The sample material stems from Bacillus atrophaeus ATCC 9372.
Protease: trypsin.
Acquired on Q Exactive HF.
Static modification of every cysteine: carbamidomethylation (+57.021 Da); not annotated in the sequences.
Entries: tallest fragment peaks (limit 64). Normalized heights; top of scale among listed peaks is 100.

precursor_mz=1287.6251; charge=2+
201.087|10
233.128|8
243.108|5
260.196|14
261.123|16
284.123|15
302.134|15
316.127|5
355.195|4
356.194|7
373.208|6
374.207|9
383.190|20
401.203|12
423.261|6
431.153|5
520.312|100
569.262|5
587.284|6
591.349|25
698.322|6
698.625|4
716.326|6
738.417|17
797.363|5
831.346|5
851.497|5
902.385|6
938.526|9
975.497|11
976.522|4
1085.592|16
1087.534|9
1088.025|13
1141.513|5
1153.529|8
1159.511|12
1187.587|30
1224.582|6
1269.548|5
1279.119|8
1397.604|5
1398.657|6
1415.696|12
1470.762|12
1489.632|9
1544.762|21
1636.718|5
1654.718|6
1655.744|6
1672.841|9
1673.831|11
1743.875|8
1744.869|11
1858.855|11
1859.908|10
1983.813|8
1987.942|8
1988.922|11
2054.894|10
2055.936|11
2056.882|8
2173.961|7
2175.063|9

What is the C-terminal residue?
Lysine (K).

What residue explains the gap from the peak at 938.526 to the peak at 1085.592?
A gap of 147.066 fits phenylalanine (F), residue mass 147.068.

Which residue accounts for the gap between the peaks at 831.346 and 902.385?
A gap of 71.039 fits alanine (A), residue mass 71.037.

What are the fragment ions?
y2 +LK = 260.196 | y3 +Y = 423.261 | y4 +P = 520.312 | y5 +A = 591.349 | y6 +F = 738.417 | y7 +L = 851.497 | y8 +S = 938.526 | y9 +F = 1085.592 | y12 +QSD = 1415.696 | y13 +E = 1544.762 | y14 +K = 1672.841 | y15 +A = 1743.875 | y17 +ED = 1987.942 | y18²⁺ +W = 1087.534 | y20²⁺ +TV = 1187.587 | b2 +AE = 201.087 | b3 +T = 302.134 | b4 +V = 401.203 | b5 +W = 587.284 | b6 +E = 716.326 | b7 +D = 831.346 | b8 +A = 902.385 | b10 +KE = 1159.511 | b13 +QSD = 1489.632 | b14 +F = 1636.718 | b18 = 2054.894 | b3-H2O = 284.123 | b4-H2O = 383.190 | b5-H2O = 569.262 | b6-H2O = 698.322 | b10-H2O = 1141.513 | a4 = 373.208 | parent-NH3²⁺ = 1279.119 | PY-CO internal = 233.128 | PY internal = 261.123 | WE internal = 316.127 | PYL internal = 374.207 | WED internal = 431.153 | y14 M+1 = 1673.831 | y15 M+1 = 1744.869

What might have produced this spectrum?
AETVWEDAKEQSDFSLFAPYLK
Certainty: confident

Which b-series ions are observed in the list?
b2, b3, b4, b5, b6, b7, b8, b10, b13, b14 and b18.

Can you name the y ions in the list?
y2, y3, y4, y5, y6, y7, y8, y9, y12, y13, y14, y15, y17, y18 and y20.

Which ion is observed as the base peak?
The identity of the m/z 520.312 peak is y4: the last 4 residues (PYLK), charge 1+.

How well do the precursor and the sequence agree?
The theoretical m/z is 1287.6236, which gives an error of +1.2 ppm.